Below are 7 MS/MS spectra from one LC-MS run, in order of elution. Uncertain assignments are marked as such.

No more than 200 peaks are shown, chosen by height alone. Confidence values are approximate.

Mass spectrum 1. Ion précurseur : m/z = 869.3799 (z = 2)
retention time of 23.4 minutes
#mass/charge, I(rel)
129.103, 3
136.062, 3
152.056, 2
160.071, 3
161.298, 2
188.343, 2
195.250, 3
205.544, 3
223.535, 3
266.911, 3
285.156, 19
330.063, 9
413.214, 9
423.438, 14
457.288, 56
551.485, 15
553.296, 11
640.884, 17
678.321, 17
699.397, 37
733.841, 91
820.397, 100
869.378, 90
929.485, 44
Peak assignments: y4 (457.288), y7 (699.397), y9 (929.485), b3 (285.156), b5 (413.214), y14-H3PO4^2 (678.321), a2 (129.103), prec-H3PO4^2 (820.397), prec^2 (869.378)
Top candidate: GVQAGNS[Phospho]DTEGGQPGRK
Estimated confidence: strong
Mass error: -1.5 ppm
Intensity explained: 67%
Taxon: Mus musculus
Order taken from the database: G1-Q3, A4-G5, N6-D8, T9-E10, G11-Q13, P14-K17

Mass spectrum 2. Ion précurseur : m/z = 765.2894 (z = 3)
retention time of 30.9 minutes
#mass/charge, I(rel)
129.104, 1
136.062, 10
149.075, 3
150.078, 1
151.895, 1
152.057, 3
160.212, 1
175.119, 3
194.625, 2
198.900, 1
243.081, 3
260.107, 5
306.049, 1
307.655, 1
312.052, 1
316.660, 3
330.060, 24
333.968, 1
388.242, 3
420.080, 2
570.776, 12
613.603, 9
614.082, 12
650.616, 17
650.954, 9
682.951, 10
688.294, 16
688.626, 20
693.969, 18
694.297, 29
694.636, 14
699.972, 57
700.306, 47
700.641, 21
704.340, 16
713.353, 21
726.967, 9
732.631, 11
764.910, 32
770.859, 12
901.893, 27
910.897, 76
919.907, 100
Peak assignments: y1 (175.119), y3 (388.242), y3^2 (194.625), y5^2 (316.660), b2 (260.107), y5-H2O^2 (307.655), y10-H3PO4^2 (570.776), y12-H3PO4^2 (713.353), y13-H3PO4^2 (770.859), b2-NH3 (243.081), prec-H3PO4^3 (732.631)
Top candidate: MQNS[Phospho]DDERPQVS[Phospho]DEDGRR
Estimated confidence: strong
Mass error: -0.2 ppm
Intensity explained: 11%
Taxon: Mus musculus
Order taken from the database: M1-Q2, N3-D13, E14-D15, G16-R17

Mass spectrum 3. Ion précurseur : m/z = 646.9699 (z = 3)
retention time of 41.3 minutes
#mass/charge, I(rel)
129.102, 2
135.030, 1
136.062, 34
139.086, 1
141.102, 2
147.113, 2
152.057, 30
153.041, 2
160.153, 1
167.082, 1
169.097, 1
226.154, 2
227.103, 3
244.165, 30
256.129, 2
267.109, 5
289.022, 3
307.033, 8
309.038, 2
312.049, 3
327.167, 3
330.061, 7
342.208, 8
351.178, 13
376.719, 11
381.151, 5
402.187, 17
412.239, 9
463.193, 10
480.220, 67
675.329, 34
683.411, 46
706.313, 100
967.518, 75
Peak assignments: y1 (147.113), y2 (244.165), y7 (683.411), y7^2 (342.208), b3 (351.178), b4 (480.220), b6 (706.313), b7^2 (402.187), y1-H2O (129.102), y2-H2O (226.154), y8-H3PO4^2 (376.719), y9-H3PO4^2 (412.239), y11-H3PO4 (967.518), b4-NH3 (463.193), int PA-CO (141.102), int PA (169.097), int EP (227.103), int PAS (256.129), int HE (267.109), int PGAT (327.167), int NHE (381.151)
Top candidate: VNHEPEPASGAS[Phospho]PGATIPK
Estimated confidence: very strong
Mass error: -0.3 ppm
Intensity explained: 76%
Taxon: Mus musculus
Order taken from the database: V1-H3, P5-E6, A8-S12, P13-I17

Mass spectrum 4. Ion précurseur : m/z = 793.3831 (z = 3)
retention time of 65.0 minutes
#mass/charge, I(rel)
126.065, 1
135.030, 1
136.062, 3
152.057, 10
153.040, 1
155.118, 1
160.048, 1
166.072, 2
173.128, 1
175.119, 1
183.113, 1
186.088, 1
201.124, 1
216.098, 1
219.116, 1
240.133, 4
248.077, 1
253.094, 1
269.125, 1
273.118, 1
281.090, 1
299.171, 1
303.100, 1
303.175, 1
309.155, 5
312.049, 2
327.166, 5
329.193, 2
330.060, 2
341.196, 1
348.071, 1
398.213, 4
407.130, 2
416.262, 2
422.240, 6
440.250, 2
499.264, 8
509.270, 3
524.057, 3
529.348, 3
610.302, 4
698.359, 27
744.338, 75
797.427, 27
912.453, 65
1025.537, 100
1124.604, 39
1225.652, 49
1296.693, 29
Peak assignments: y3 (341.196), y4 (398.213), y5 (499.264), y7 (698.359), y8 (797.427), y9 (912.453), y10 (1025.537), y11 (1124.604), y12 (1225.652), y13 (1296.693), b2 (281.090), y6-NH3 (610.302), b2-H3PO4 (183.113), b3-H3PO4 (240.133), b4-H3PO4 (327.166), b4-H2O (407.130), b5-H3PO4 (440.250), a2 (253.094), int SL-CO (173.128), int QG (186.088), int SL (201.124), int SQ (216.098), int SQG (273.118), int VAQ (299.171)
Top candidate: S[Phospho]LGSLSQGSANATVLDVAQTGGHK
Estimated confidence: moderate
Not ruled out: SLGS[Phospho]LSQGSANATVLDVAQTGGHK [very weak]
The site of the modification is ambiguous.
Taxon: Mus musculus

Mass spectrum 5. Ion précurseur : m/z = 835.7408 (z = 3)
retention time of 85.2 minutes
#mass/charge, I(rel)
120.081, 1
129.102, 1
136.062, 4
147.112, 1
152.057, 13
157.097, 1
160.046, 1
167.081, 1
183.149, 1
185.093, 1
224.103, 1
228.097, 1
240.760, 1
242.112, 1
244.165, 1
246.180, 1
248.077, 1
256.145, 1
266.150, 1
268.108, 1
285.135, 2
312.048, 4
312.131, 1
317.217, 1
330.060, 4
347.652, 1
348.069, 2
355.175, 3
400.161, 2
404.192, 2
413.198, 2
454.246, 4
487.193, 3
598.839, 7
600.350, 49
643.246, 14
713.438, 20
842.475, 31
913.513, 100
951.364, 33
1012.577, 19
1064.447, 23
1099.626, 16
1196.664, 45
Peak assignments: y1 (147.112), y2 (246.180), y3 (317.217), y5 (600.350), y6 (713.438), y7 (842.475), y8 (913.513), y9 (1012.577), y10 (1099.626), y11 (1196.664), y11^2 (598.839), b2 (285.135), b3 (400.161), b4 (487.193), b8 (951.364), b9 (1064.447), y1-H2O (129.102), b6-H3PO4 (643.246), int PS-CO (157.097), int PS-H2O (167.081), int PS (185.093), int SGP-H2O (224.103), int SGP (242.112), int PWA (355.175), int PWAV (454.246), imm F (120.081)
Top candidate: FHDSSS[Phospho]PLLTSGPSVAELPWAVK
Estimated confidence: moderate
Not ruled out: FHDSS[Phospho]SPLLTSGPSVAELPWAVK [very weak]
The site of the modification is ambiguous.
Taxon: Mus musculus

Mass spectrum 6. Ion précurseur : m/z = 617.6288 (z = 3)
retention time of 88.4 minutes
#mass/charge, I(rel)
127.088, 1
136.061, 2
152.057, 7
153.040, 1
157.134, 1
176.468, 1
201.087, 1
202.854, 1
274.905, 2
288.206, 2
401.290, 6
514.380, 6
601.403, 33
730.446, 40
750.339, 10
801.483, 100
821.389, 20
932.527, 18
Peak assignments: y2 (288.206), y3 (401.290), y4 (514.380), y5 (601.403), y6 (730.446), y7 (801.483), y8 (932.527), b9-H3PO4 (750.339), b10-H3PO4 (821.389), a2 (127.088), int AE (201.087)
Top candidate: GPS[Phospho]PETGAAAMAESIIIR
Estimated confidence: moderate
Not ruled out: GPSPET[Phospho]GAAAMAESIIIR [very weak]
The site of the modification is ambiguous.
Taxon: Mus musculus

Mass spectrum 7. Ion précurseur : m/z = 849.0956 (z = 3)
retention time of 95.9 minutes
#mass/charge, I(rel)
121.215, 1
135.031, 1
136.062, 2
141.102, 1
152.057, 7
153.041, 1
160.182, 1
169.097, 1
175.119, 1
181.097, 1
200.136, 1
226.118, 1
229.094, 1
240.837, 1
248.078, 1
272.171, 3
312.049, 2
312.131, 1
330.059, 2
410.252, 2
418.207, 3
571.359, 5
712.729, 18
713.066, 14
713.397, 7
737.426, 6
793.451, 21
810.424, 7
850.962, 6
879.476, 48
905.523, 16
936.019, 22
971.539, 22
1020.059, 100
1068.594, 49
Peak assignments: y1 (175.119), y15^2 (793.451), y16^2 (850.962), y17^2 (879.476), y18^2 (936.019), y19^2 (971.539), y20^2 (1020.059), y21^2 (1068.594), b3 (229.094), b4-H3PO4 (312.131), int PA-CO (141.102), int PA (169.097), int PAG (226.118)
Top candidate: GGNT[Phospho]PPALGDLFAGGFPVLRPAGQR
Estimated confidence: strong
Mass error: +0.4 ppm
Intensity explained: 74%
Taxon: Mus musculus
Order taken from the database: G1-N3, L11-Q24

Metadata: Biological source: Mus musculus. Conditions of this sample: extract: TiO2 phosphopeptide enrichment. Protease used: trypsin. Instrument for these spectra: Q Exactive Plus.